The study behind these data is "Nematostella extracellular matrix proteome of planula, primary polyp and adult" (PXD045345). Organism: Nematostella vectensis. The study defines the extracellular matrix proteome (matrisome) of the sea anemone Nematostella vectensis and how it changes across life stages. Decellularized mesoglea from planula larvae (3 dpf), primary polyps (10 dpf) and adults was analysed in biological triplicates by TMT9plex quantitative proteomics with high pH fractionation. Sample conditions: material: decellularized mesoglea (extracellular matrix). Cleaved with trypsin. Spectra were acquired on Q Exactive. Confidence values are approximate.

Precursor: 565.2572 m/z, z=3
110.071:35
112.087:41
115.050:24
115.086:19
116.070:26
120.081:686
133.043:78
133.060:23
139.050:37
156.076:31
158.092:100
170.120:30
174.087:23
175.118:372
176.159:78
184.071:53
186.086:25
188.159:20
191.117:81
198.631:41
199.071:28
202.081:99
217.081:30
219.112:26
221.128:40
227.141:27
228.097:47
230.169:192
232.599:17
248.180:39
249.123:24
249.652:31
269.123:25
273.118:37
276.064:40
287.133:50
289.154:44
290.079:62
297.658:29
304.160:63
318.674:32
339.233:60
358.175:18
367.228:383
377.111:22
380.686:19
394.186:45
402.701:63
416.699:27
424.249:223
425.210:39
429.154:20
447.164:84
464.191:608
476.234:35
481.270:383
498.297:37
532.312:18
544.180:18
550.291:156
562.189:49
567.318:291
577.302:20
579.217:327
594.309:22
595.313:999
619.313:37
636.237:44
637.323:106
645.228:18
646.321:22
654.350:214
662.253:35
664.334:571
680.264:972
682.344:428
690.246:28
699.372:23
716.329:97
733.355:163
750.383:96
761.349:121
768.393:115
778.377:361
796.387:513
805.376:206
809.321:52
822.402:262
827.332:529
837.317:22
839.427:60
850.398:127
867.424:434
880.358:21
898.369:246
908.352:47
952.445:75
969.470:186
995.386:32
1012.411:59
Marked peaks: imm H 110.071; imm R-NH3 112.087; internal GG 115.050; imm F 120.081; imm C(cam) 133.043; y1-NH3 158.092; internal NS-CO 174.087; y1 175.118; internal NS-H2O 184.071; internal NA 186.086; internal AF-CO 191.117; internal TD-H2O 199.071; internal NS 202.081; internal TD 217.081; internal AF 219.112; internal FT-CO 221.128; whole tag 230.169; y3^2+ 232.599; internal FT 249.123; internal SNA 273.118; internal DC(+57.02) 276.064; y2-NH3 287.133; b4-H2O^2+ 289.154; internal C(+57.02)E 290.079; y2 304.160; a1 339.233; b1 367.228; internal TDC(+57.02) 377.111; b2 424.249; b7-H2O^2+ 425.210; y3-NH3 447.164; y3 464.191; b3 481.270; y4-NH3 562.189; a4 567.318; b4-H2O 577.302; y4 579.217; b4 595.313; a5 654.350; y5-H2O 662.253; b5-H2O 664.334; y5 680.264; b5 682.344; a6 768.393; b6-H2O 778.377; b6 796.387; y6-H2O 809.321; y6 827.332; a7 839.427; b7-NH3 850.398; b7 867.424; y7-H2O 880.358; y7 898.369; y8-NH3 995.386; y8 1012.411
Proposed peptide: (+229.16)-HGGNSNAFTDC(+57.02)ER - 99%
Formula: C65[13C]4H105N22[15N]O25S; Calculated monoisotopic mass: 1692.7477 Da; Bonds covered: 12 of 12